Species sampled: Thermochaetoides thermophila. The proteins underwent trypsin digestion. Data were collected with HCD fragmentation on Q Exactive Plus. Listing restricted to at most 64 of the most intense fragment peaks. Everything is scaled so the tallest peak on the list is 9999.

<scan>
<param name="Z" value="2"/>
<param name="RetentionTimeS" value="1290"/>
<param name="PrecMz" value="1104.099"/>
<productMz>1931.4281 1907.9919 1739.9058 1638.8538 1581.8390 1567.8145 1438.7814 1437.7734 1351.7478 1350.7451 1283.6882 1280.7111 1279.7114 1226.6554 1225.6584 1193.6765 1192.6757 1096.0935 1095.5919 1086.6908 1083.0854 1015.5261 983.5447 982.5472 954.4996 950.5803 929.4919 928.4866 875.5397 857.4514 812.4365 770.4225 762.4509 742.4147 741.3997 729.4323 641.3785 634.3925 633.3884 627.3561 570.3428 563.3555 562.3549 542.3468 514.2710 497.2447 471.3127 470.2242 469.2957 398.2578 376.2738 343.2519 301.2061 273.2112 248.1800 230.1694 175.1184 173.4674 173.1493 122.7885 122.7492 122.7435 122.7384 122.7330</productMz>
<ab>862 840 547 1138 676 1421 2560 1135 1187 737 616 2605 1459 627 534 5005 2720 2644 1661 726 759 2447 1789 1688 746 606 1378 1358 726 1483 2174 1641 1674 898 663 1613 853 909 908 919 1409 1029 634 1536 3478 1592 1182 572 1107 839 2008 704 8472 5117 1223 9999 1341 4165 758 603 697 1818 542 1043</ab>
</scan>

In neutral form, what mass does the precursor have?
The m/z less the proton mass (1.00728), all multiplied by 2, is 2206.183 Da.

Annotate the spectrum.
175.12 y1 +R; 514.27 y4 +PNQ; 627.36 y5 +L; 741.40 y6 +N; 812.44 y7 +A; 982.55 y9 +GI; 1192.68 y11 +PI; 1279.71 y12 +S; 1350.75 y13 +A; 1437.77 y14 +S; 301.21 b1 +(tmt)-A; 398.26 b2 +P; 469.30 b3 +A; 570.34 b4 +T; 641.38 b5 +A; 770.42 b6 +E; 857.45 b7 +S; 928.49 b8 +A; 1015.53 b9 +S; 1225.66 b11 +PI; 497.24 y4-NH3; 273.21 a1; 542.35 a4; 1095.59 parent-NH3++; 470.22 internal-PATAE; 230.17 tag ion; 929.49 b8 iso1; 983.54 y9 iso1; 1096.09 parent-NH3++ iso1; 1226.66 b11 iso1; 1351.75 y13 iso1

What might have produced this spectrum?
(tmt)-APATAESASPIGIANLPNQR (0.99)

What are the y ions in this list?
y1, y4, y5, y6, y7, y9, y11, y12, y13 and y14.

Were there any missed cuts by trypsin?
Zero missed sites.